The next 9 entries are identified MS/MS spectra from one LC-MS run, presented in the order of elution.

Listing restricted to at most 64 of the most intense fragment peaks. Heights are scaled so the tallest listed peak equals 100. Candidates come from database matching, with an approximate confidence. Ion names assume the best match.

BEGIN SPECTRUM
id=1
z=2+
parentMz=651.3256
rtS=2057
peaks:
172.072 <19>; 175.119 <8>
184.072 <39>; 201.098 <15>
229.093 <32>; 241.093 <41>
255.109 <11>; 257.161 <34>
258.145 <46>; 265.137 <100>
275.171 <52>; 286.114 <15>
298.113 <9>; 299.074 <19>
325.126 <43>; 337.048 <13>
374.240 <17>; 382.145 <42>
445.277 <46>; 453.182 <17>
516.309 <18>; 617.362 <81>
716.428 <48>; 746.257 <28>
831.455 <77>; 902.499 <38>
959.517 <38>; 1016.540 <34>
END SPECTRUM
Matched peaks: y2 +QK 275.171, y3 +V 374.240, y4 +A 445.277, y5 +A 516.309, y6 +T 617.362, y7 +V 716.428, y8 +D 831.455, y9 +A 902.499, y10 +G 959.517, y11 +G 1016.540, b3 +GGG 172.072, b4 +G 229.093, b5 +G 286.114, y2-H2O 257.161, y2-NH3 258.145, b6-H2O 325.126, b7-H2O 382.145, b8-H2O 453.182, a4 201.098
Sequence: GGGGGGGADVTAAVQK
Confidence: 99%

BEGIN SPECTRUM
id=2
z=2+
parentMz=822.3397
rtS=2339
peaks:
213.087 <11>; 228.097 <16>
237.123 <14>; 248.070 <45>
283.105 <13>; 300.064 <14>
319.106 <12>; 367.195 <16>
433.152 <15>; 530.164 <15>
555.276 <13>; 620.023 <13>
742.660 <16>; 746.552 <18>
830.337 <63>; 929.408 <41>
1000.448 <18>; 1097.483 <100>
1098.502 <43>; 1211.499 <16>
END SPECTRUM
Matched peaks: y3 +GYK 367.195, y5 +ST 555.276, y7 +C[+57.0215]D 830.337, y8 +V 929.408, y9 +A 1000.448, y10 +P 1097.483, b2 +SC[+57.0215] 248.070, b3 +A 319.106, b4 +N 433.152, b5-NH3 530.164
Sequence: SC[+57.0215]ANNPAVC[+57.0215]DSTGYK
Confidence: 99%

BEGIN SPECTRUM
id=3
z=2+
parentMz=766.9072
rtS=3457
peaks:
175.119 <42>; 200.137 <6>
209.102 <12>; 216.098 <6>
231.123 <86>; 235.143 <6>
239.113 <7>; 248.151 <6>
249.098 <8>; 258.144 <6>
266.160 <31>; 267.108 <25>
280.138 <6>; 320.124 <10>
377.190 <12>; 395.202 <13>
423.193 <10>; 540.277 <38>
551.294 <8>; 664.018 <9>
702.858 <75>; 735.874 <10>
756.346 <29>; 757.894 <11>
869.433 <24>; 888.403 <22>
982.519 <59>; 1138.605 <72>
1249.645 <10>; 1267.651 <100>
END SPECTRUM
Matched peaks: y1 +R 175.119, y4 +TTY 540.277, y6 +TD 756.346, y7 +L 869.433, y8 +L 982.519, y10 +GV 1138.605, y11 +E 1267.651, y12++ +H 702.858, b2 +KH 266.160, b3 +E 395.202, b5 +GV 551.294, y11-H2O 1249.645, b2-H2O 248.151, b3-H2O 377.190, precursor-H2O++ 757.894, internal HE-CO 239.113, internal HE-H2O 249.098, internal HE 267.108
Sequence: KHEGVLLTDTTYR
Confidence: 99%

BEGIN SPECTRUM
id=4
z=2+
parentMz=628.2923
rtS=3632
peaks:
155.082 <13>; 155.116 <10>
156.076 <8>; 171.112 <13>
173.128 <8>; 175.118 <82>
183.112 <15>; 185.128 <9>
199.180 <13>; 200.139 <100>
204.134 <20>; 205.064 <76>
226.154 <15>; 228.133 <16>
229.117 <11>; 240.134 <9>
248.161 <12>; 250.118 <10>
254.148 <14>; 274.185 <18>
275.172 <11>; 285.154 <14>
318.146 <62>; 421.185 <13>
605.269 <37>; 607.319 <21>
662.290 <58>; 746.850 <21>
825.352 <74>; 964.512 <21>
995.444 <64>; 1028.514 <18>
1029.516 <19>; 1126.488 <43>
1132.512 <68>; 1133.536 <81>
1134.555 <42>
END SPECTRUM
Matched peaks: y2 +GK 204.134, y4 +GC[+57.0215] 421.185, y6 +PS 605.269, y7 +G 662.290, y8 +Y 825.352, b2 +GM[+15.9949] 205.064, b3 +L 318.146, y11-CH4SO 1134.555, b3-CH4SO 254.148
Sequence: GM[+15.9949]LLYGPSGC[+57.0215]GK
Confidence: 99%

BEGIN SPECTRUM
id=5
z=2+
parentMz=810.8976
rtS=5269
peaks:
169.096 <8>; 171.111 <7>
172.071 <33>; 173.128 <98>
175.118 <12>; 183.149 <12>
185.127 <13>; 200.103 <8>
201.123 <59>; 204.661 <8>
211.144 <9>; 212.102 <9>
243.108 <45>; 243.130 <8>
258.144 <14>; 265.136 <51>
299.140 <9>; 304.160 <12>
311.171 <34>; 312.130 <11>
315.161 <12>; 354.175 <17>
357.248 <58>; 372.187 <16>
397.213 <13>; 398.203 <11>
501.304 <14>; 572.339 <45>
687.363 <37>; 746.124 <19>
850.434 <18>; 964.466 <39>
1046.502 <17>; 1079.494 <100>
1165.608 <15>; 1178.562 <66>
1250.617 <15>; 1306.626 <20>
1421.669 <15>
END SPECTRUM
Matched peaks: y3 +PIK 357.248, y5 +GS 501.304, y6 +A 572.339, y7 +D 687.363, y8 +Y 850.434, y9 +N 964.466, y10 +D 1079.494, y11 +V 1178.562, y13 +GA 1306.626, b2 +SL 201.123, b3 +N 315.161, b4 +G 372.187, b4-H2O 354.175, a2 173.128, internal AV 171.111, internal NG 172.071, internal PI-CO 183.149, internal PI 211.144, internal NGA 243.108
Sequence: SLNGAVDNYDAGSPIK
Confidence: 99%

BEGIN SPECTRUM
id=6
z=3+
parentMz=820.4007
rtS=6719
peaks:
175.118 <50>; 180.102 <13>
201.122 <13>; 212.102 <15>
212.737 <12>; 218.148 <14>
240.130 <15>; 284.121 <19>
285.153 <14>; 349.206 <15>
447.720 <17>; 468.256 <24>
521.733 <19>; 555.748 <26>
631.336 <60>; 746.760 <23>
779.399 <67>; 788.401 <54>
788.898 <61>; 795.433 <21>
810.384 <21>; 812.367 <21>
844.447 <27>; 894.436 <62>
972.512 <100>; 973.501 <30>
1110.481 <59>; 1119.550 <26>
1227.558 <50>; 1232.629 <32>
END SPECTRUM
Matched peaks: y2 +AK 218.148, y6 631.336, y8 +NV 844.447, y10 +GA 972.512, y11 +M[+15.9949] 1119.550, y12 +L 1232.629, b5 468.256, b8 +PDV 779.399, b9 +D 894.436, b9++ 447.720, b12 +M[+15.9949]SV 1227.558, y2-NH3 201.122, b11-H2O 1110.481, b11-H2O++ 555.748, internal PN 212.102, internal APD 284.121, internal ANV 285.153
Sequence: KGPNAPDVDM[+15.9949]SVLM[+15.9949]GANVANEVAK
Confidence: 90%

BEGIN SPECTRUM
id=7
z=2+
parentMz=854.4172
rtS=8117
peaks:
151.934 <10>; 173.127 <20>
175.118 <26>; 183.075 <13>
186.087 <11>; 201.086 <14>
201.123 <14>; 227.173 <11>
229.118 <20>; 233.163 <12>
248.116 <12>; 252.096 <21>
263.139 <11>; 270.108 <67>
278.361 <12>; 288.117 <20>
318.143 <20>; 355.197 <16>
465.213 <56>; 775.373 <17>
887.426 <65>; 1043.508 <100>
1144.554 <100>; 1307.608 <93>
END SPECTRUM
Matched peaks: y1 +R 175.118, y7 887.426, y9 +GV 1043.508, y10 +T 1144.554, y11 +Y 1307.608, b2 +EA 201.086, b3 +S 288.117, b2-H2O 183.075, b3-H2O 270.108, internal SI-CO 173.127, internal SI 201.123
Sequence: EASIYTGVTTAEYFR
Confidence: 99%

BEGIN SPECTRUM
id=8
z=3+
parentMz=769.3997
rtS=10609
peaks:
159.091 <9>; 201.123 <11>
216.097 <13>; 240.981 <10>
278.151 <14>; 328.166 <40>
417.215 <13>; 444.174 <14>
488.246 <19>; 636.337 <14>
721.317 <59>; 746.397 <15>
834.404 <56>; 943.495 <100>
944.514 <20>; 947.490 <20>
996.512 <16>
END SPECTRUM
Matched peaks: y2 +MK 278.151, y6 721.317, y7 +I 834.404, y8 +I 947.490, y17++ 996.512, b2 +TN 216.097, b8 943.495, internal PFTA 417.215, internal GQEE 444.174
Sequence: TNVERPVFPFTAIIGQEEMK
Confidence: 90%

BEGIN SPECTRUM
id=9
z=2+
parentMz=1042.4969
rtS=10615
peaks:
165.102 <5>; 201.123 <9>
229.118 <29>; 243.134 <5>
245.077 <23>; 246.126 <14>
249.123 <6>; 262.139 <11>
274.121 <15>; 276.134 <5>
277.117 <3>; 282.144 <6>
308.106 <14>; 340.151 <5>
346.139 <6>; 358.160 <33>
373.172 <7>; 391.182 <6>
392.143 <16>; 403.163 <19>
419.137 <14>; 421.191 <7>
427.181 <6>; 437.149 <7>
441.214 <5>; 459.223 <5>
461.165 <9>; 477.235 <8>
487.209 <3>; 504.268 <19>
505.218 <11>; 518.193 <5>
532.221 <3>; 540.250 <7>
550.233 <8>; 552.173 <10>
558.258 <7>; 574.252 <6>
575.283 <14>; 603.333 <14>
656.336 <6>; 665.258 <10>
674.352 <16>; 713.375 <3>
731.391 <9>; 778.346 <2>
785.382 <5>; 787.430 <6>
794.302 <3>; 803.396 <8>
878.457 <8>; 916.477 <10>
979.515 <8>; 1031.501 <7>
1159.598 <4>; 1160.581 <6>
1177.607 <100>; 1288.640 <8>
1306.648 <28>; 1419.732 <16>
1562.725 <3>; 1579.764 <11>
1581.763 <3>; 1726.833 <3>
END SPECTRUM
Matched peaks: y2 +DK 262.139, y3 +E 391.182, y4 +L 504.268, y5 +V 603.333, y6 +Q 731.391, y7 +F 878.457, y8 +T 979.515, y10 +PT 1177.607, y11 +E 1306.648, y12 +L 1419.732, y13 +C[+57.0215] 1579.764, y14 +F 1726.833, b2 +ID 229.118, b3 +E 358.160, b5 +FC[+57.0215] 665.258, b6 +L 778.346, y3-H2O 373.172, y6-H2O 713.375, y10-H2O 1159.598, y10-NH3 1160.581, y11-H2O 1288.640, b3-H2O 340.151, b13-H2O 1562.725, a2 201.123, internal LE 243.134, internal DE 245.077, internal C[+57.0215]L-CO 246.126, internal TF 249.123, internal C[+57.0215]L 274.121, internal FQ 276.134, internal EF 277.117, internal FC[+57.0215] 308.106, internal DEF 392.143, internal C[+57.0215]LE 403.163, internal EFC[+57.0215]-H2O 419.137, internal FC[+57.0215]L 421.191, internal EFC[+57.0215] 437.149, internal EFC[+57.0215]L 550.233, internal DEFC[+57.0215] 552.173, internal PTTFQ 575.283, internal PTTFQV 674.352
Sequence: IDEFC[+57.0215]LEPTTFQVLEDK
Confidence: 99%

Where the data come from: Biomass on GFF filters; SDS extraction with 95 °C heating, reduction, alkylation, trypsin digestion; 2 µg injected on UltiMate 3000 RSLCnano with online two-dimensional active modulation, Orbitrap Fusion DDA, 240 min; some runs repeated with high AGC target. The sample: organism: marine phytoplankton community (marine metagenome); material: seawater particulate biomass on GFF filter; setting: coastal Antarctic surface ocean, shipboard incubation. Protease for the digest: trypsin. Tandem mass spectra were obtained on Orbitrap Fusion.